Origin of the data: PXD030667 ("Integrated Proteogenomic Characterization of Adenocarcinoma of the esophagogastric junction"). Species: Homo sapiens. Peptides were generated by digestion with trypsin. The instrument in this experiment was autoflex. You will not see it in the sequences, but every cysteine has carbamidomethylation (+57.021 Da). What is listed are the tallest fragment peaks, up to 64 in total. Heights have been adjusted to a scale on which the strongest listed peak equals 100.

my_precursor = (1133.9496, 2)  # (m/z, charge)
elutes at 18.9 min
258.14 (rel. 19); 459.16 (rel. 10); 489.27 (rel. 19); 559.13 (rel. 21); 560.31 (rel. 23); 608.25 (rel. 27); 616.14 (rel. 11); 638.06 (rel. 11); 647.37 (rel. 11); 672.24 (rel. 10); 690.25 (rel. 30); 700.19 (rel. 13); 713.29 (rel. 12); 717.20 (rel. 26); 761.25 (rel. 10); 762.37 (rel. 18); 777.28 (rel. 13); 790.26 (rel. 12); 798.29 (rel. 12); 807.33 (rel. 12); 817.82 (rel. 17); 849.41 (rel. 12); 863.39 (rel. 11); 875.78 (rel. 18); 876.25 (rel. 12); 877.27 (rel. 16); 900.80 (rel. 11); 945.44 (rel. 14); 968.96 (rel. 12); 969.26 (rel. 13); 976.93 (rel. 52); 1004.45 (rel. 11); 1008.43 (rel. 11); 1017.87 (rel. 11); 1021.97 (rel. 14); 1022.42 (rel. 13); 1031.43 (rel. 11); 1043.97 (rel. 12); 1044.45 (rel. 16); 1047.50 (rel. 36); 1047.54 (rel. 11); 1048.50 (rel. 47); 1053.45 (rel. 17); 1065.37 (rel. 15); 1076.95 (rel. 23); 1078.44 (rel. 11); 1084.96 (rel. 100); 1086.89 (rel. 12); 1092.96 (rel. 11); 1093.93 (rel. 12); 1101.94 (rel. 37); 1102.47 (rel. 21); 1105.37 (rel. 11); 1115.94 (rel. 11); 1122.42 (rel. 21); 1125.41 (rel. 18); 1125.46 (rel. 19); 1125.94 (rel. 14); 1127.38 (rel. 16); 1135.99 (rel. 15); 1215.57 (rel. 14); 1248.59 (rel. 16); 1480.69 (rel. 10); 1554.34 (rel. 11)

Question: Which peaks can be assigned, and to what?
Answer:
ASV internal 258.14
y4 489.27
b4 559.13
y5 560.31
b5 616.14
b7-H3PO4 690.25
b6 717.20
y7 762.37
b8-H3PO4 777.28
y8 849.41
y20++ 976.93
y10 1047.50
precursor-H3PO4++ 1084.96
precursor-CH4SO++ 1101.94
b12-H3PO4 1122.42
y12 1248.59

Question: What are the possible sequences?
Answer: M(ox)S(ph)PM(ox)GTASGSNSPTSDSASVQR
Confidence: fairly high, 90%

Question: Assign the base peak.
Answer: m/z 1084.96: precursor-H3PO4++, the whole peptide after loss of phosphoric acid.

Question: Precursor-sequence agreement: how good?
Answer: The expected m/z is 1133.9512, making the error -1.4 ppm.